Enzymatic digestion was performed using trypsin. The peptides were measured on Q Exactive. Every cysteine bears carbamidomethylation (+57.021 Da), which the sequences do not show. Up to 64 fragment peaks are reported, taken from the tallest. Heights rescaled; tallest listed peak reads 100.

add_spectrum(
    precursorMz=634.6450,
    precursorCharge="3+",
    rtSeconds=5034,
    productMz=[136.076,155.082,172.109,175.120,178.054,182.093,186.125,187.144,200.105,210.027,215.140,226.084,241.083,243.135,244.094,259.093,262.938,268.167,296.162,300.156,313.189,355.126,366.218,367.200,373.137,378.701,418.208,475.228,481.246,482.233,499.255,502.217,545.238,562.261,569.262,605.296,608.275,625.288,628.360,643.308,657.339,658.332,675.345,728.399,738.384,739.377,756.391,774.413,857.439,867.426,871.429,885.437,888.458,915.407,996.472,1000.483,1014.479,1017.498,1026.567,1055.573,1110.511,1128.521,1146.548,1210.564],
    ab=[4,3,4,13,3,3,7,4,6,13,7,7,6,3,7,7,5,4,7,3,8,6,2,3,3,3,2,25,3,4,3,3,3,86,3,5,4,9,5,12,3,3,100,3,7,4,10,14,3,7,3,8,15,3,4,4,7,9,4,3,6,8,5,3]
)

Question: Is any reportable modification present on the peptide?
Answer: No, none.

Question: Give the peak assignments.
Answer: y1+ +R = 175.120, y3+ +NE = 418.208, y4+ +G = 475.228, y5+ +S = 562.261, y6+ +I = 675.345, y7+ +V = 774.413, y8+ +N = 888.458, y9+ +E = 1017.498, y10+ +E = 1146.548, b2+ +QA = 200.105, b3+ +I = 313.189, b5+ +AD = 499.255, b7+ +SG = 643.308, b8+ +L = 756.391, b9+ +E = 885.437, b10+ +E = 1014.479, b11+ +N = 1128.521, y5-NH3+ = 545.238, y6-H2O+ = 657.339, y7-H2O++ = 378.701, y8-NH3+ = 871.429, y9-NH3+ = 1000.483, b2-H2O+ = 182.093, b3-NH3+ = 296.162, b4-H2O+ = 366.218, b4-NH3+ = 367.200, b5-H2O+ = 481.246, b5-NH3+ = 482.233, b6-NH3+ = 569.262, b8-H2O+ = 738.384, b9-H2O+ = 867.426, b10-H2O+ = 996.472, b11-H2O+ = 1110.511, b12-NH3+ = 1210.564, a2+ = 172.109, a8+ = 728.399, a9+ = 857.439, internal LE-CO = 215.140, internal EN-H2O = 226.084, internal EE-H2O = 241.083, internal LE = 243.135, internal EN = 244.094, internal EE = 259.093, internal IAD = 300.156, internal EEN-H2O = 355.126, internal EEN = 373.137

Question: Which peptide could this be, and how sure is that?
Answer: QAIADSGLEENVISGNER - confident

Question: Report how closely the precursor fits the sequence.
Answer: The calculated m/z is 634.6448, so the error is +0.3 ppm.

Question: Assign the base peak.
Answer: The m/z 675.345 peak is y6+, meaning the last 6 residues (ISGNER), charge 1+.

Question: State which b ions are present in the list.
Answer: b2, b3, b5, b7, b8, b9, b10 and b11.